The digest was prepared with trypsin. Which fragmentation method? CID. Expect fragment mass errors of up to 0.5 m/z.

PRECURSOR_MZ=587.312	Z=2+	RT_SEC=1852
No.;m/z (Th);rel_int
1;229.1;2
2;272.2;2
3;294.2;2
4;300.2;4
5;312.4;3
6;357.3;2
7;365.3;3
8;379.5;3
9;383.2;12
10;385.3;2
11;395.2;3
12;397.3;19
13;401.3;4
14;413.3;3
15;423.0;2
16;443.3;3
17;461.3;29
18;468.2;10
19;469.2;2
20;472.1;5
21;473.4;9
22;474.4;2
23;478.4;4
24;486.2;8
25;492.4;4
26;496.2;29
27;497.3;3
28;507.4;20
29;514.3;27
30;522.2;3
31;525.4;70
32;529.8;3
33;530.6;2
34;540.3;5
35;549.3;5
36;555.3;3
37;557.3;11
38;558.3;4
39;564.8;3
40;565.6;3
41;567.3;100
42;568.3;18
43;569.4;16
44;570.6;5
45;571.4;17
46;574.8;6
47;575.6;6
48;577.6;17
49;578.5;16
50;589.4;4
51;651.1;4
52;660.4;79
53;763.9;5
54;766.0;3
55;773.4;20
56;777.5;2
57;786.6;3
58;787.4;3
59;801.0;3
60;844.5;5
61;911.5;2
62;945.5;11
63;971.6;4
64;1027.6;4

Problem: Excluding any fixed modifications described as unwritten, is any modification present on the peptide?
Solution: Yes. Modification entry: oxidation on M10.

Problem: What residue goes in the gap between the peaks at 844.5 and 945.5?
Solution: Observed 101.0, residue mass 101.0, matched to threonine (T).

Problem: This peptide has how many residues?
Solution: Peptide length = 11 residues.

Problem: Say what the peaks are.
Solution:
m/z 294.2: y2 +M[Oxidation]K
m/z 395.2: y3 +T
m/z 589.4: y5 +PP
m/z 660.4: y6 +A
m/z 773.4: y7 +L
m/z 844.5: y8 +A
m/z 945.5: y9 +T
m/z 473.4: y9^2+
m/z 229.1: b2 +EV
m/z 401.3: b4 +TA
m/z 514.3: b5 +L
m/z 571.4: y5-H2O
m/z 383.2: b4-H2O
m/z 496.2: b5-H2O
m/z 567.3: b6-H2O
m/z 557.3: a6
m/z 497.3: b5-H2O isotope
m/z 568.3: b6-H2O isotope

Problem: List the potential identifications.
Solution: EVTALAPPTM[Oxidation]K - 99%

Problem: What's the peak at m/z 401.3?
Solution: m/z 401.3 is due to b4, that is, the first 4 residues (EVTA), charge 1+.

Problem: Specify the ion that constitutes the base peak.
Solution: m/z 567.3 represents b6-H2O, namely the first 6 residues (EVTALA), charge 1+ after loss of water.

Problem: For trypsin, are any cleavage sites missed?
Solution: No.